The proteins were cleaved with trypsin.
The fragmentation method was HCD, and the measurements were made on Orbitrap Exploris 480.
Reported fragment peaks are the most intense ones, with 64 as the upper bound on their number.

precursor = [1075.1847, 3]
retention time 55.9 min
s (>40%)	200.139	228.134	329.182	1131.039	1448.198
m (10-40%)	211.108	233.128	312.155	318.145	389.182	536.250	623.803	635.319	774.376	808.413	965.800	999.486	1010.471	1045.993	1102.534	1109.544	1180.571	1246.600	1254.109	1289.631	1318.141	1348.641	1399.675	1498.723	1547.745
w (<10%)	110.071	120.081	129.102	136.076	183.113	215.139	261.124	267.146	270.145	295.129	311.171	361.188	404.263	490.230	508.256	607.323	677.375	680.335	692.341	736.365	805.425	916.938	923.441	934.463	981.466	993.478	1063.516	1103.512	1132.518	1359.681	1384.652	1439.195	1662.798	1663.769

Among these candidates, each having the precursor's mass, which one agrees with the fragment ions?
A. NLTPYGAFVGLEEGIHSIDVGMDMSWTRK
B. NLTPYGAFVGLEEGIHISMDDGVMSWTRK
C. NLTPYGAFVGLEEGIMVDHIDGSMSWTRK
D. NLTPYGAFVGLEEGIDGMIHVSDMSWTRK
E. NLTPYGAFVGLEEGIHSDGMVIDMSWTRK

Answer: D
Series b and y, matched ions: 19 for A, 18 for B, 18 for C, 25 for D and 19 for E.

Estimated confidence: very likely, 90%
Peak identities:
m/z 1448.198: y26^2
m/z 228.134: b2
m/z 1131.039: y20^2
m/z 329.182: b3
m/z 200.139: a2
m/z 965.800: y26^3
m/z 1010.471: y8
m/z 1318.141: y24^2
m/z 1180.571: y21^2
m/z 1254.109: y22^2
m/z 808.413: y6
m/z 1246.600: y10
m/z 635.319: PYGAFV internal
m/z 536.250: PYGAF internal
m/z 389.182: PYGA internal
m/z 211.108: b2-17
m/z 1547.745: y13
m/z 233.128: PY-28 internal
m/z 1109.544: y9
m/z 999.486: y27^3
m/z 1399.675: y25^2
m/z 774.376: y13^2
m/z 1045.993: y18^2
m/z 318.145: PYG internal
m/z 312.155: b3-17
m/z 623.803: y10^2
m/z 1498.723: y27^2
m/z 1289.631: y23^2
m/z 1102.534: y19^2
m/z 981.466: y17^2
m/z 916.938: y16^2
m/z 1439.195: y26-18^2
m/z 261.124: PY internal
m/z 923.441: y7
m/z 311.171: b3-18
m/z 1359.681: y11
m/z 136.076: immonium Y
m/z 677.375: y5
m/z 129.102: y1-18
m/z 110.071: immonium H
m/z 120.081: immonium F
m/z 215.139: LT internal
m/z 404.263: y3